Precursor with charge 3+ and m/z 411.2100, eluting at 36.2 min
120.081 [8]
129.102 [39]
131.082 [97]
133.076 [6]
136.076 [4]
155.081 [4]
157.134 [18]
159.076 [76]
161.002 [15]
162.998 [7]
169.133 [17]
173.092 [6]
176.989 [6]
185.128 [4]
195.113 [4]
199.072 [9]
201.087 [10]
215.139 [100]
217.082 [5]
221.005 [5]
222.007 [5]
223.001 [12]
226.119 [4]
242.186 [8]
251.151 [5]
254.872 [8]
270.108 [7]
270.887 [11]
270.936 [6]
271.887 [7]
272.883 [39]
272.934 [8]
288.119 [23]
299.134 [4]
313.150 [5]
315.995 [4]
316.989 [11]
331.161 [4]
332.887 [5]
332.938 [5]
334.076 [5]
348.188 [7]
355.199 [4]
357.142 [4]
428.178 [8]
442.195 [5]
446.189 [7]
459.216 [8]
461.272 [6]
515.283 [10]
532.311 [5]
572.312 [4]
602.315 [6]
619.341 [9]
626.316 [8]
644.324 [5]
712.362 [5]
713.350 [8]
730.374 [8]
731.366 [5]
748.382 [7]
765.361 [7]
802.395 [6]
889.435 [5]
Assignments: 215.139 [y2]; 159.076 [b2]; 288.119 [b3]; 446.189 [b5]; 802.395 [b8]; 889.435 [b9]; 270.108 [b3-H2O]; 357.142 [b4-H2O]; 428.178 [b5-H2O]; 131.082 [a2]; 157.134 [int AL-CO]; 173.092 [int AE-CO]; 185.128 [int AL]; 199.072 [int ES-H2O]; 201.087 [int AE]; 217.082 [int ES]; 226.119 [int QP]; 242.186 [int LK]; 313.150 [int SQP]; 331.161 [int KDS]; 459.216 [int KDSQ]
Best match: SAESALKDSQPV
Assignment confidence: 0.99
Formula: C51H86N14O21; Calculated mass: 1230.6092 Da; Precursor error: -0.8 ppm; Share of listed intensity explained: 54%; Observed mass: 1230.608 Da; Cleavage: one end was not made by the enzyme

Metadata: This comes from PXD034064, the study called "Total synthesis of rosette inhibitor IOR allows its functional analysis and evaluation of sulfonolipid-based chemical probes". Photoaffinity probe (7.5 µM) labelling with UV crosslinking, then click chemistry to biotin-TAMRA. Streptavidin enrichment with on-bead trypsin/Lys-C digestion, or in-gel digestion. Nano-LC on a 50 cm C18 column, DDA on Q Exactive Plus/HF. Protease for the digest: trypsin.